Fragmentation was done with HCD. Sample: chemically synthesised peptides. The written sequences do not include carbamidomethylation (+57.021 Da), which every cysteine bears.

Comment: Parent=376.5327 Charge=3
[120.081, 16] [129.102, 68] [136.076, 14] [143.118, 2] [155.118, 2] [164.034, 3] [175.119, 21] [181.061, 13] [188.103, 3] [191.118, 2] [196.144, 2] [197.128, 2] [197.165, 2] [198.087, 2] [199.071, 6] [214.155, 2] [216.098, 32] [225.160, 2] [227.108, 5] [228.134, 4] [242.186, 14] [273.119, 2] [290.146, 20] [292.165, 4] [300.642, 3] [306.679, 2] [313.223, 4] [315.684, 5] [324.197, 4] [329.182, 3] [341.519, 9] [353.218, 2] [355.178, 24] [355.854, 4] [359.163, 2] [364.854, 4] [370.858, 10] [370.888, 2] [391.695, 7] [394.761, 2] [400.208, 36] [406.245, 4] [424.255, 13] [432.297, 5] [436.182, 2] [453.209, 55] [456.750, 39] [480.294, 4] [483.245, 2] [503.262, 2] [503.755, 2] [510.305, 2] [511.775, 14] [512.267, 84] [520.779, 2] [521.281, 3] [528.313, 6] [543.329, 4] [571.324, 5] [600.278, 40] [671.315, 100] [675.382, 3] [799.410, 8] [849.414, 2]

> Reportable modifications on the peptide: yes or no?
No, none.

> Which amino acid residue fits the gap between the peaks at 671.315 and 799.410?
The interval measures 128.095 and matches lysine (K), residue mass 128.095.

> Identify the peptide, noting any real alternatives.
  SQLKAFYDR (very high, 99%)

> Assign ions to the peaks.
120.081: Imm-F
136.076: Imm-Y
175.119: y1
188.103: a2
198.087: b2-H2O
199.071: b2-NH3
216.098: b2
227.108: y3++
242.186: internal LK
273.119: y2-NH3
290.146: y2
300.642: y4++
313.223: internal LKA
329.182: b3
370.858: p-NH3+++
391.695: y6-NH3++
400.208: y6++
436.182: y3-NH3
453.209: y3
456.750: y7++
510.305: b5-H2O
511.775: y8-H2O++
512.267: y8-NH3++
520.779: y8++
521.281: y8++ 13C
528.313: b5
600.278: y4
671.315: y5
675.382: b6
799.410: y6

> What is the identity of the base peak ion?
That peak, m/z 671.315, is y5: the last 5 residues (AFYDR), charge 1+.

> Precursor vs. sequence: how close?
Error -0.7 ppm vs. calculated m/z 376.5330.

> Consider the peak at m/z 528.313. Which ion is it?
The signal at m/z 528.313 is annotated b5: the first 5 residues (SQLKA), charge 1+.

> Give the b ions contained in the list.
b2, b3, b5 and b6.